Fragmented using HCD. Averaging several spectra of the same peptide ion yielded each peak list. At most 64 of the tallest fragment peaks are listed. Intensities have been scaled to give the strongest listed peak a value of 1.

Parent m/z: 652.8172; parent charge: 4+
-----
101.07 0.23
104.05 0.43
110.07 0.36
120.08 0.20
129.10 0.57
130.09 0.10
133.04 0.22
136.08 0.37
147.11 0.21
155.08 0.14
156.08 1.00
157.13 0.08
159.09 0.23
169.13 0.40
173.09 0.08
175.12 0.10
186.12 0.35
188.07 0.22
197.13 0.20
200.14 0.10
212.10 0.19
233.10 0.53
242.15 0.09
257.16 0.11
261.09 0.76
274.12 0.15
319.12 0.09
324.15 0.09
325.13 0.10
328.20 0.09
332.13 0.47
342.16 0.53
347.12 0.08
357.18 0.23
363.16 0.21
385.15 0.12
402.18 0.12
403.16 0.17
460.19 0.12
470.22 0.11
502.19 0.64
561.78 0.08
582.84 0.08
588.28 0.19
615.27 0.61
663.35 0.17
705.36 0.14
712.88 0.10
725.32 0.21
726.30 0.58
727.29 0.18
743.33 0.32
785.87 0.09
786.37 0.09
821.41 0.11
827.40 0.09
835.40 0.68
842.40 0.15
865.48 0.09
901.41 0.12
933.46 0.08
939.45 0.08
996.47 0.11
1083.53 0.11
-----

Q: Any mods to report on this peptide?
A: Yes (carbamidomethylation on C15 and carbamidomethylation on C21).

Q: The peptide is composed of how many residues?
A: 23 residues long.

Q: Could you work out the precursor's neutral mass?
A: 2607.240 Da, found by subtracting 1.00728 from the m/z and multiplying the difference by 4.

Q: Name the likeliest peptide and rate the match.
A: MEAAGKPTDKPNLVC(cam)GPVQIC(cam)WH, probability 99%

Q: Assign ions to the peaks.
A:
  101.07 imm Q
  104.05 imm M
  110.07 imm H
  133.04 imm C(cam)
  155.08 int. GP
  156.08 y_1
  159.09 imm W
  169.13 int. PV-CO
  186.12 int. GK
  197.13 int. PV
  212.10 int. PN
  233.10 a_2
  242.15 int. QI
  257.16 int. AGK
  261.09 b_2
  274.12 int. IC(cam)
  319.12 int. C(cam)W-CO
  324.15 y_2-H2O
  328.20 int. AAGK
  332.13 b_3
  342.16 y_2
  347.12 int. C(cam)W
  385.15 b_4-H2O
  402.18 int. QIC(cam)
  403.16 b_4
  460.19 b_5
  470.22 y_7^2+
  502.19 y_3
  588.28 b_6
  615.27 y_4
  726.30 y_5-NH3
  727.29 y_5-NH3 isotope
  743.33 y_5
  835.40 b_16^2+
  842.40 y_6
  901.41 b_9
  933.46 b_18^2+
  939.45 y_7
  996.47 y_8

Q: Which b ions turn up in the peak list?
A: b2, b3, b4, b5, b6, b9, b16 and b18.

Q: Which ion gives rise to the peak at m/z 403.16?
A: The m/z 403.16 peak is b_4, meaning the first 4 residues (MEAA), charge 1+.